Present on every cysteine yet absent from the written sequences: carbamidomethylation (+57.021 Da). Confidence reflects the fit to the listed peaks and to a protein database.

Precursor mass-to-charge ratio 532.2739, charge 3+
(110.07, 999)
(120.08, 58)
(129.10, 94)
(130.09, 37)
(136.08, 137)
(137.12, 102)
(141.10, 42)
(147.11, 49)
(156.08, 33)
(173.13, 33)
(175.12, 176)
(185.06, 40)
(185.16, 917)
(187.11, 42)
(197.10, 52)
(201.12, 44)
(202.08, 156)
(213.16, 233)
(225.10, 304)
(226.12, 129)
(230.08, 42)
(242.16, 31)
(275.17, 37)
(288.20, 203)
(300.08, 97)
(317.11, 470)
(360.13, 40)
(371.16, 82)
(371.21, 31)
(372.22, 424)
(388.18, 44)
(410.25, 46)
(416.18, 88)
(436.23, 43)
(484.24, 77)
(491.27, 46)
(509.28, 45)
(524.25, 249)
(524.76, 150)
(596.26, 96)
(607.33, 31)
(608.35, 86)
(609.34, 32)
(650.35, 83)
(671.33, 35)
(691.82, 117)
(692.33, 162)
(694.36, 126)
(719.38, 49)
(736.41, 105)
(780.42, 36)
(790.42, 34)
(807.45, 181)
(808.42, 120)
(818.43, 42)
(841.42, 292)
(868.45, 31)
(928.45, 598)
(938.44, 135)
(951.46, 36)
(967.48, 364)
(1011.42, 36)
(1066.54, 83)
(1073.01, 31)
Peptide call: VISNDVCAQVHPQK 0.99
PTMs: only the fixed ones
Chemical formula: C67H111N21O22S
Precursor mass error: +4.1 ppm
Explained intensity: 58%
Backbone bonds with an ion: 10 of 13
What each peak is: 147.11 [y1] | 275.17 [y2] | 372.22 [y3] | 509.28 [y4] | 608.35 [y5] | 736.41 [y6] | 807.45 [y7] | 967.48 [y8] | 484.24 [y8^2] | 1066.54 [y9] | 691.82 [y12^2] | 213.16 [b2] | 129.10 [y1-H2O] | 130.09 [y1-NH3] | 491.27 [y4-H2O] | 719.38 [y6-NH3] | 790.42 [y7-NH3] | 185.16 [a2] | 173.13 [internal IS-CO] | 201.12 [internal IS] | 202.08 [internal SN] | 226.12 [internal PQ] | 230.08 [internal ND] | 317.11 [internal SND] | 360.13 [internal CAQ] | 416.18 [internal SNDV] | 436.23 [internal AQVH] | 110.07 [immonium H] | 692.33 [y12^2 isotope]

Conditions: organism=Homo sapiens. Sample details: material: FFPE prostate tissue; extract: whole cell protein extract; method: super-SILAC spike-in, SAX fractionation, Q Exactive. Fragmentation: HCD.